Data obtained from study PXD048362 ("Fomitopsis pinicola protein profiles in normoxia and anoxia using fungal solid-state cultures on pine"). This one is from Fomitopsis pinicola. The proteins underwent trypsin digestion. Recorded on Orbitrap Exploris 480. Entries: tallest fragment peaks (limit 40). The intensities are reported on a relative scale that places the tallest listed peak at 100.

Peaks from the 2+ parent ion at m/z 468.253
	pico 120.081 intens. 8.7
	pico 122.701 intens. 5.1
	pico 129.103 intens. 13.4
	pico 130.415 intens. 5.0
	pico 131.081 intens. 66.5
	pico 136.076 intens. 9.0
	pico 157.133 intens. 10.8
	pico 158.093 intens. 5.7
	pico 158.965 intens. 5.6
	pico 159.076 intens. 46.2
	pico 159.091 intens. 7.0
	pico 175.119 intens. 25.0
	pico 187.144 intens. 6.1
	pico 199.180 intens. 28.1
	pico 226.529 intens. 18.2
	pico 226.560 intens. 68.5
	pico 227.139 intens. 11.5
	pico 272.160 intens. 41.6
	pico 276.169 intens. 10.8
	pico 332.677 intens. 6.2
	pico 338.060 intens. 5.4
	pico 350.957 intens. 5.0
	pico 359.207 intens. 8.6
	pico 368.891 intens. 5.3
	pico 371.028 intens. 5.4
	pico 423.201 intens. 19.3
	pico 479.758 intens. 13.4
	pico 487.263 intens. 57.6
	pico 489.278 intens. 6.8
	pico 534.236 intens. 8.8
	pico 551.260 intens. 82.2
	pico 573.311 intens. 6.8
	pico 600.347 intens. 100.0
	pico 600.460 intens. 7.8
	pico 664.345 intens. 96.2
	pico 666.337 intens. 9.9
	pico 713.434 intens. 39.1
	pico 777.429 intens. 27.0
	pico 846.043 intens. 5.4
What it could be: {"SAILQM(ox)TR": "99%"}
Modified residues: oxidation on M6; Molecular formula: C38H70N12O13S; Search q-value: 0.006; Precursor neutral mass: 934.491 Da; Residues the ladder does not order: S1-A2
Interpreted peaks: 175.119 y1 | 276.169 y2 | 423.201 y3 | 551.260 y4 | 664.345 y5 | 332.677 y5 2+ | 777.429 y6 | 159.076 b2 | 272.160 b3 | 158.093 y1-NH3 | 487.263 y4-CH4SO | 534.236 y4-NH3 | 600.347 y5-CH4SO | 713.434 y6-CH4SO | 131.081 a2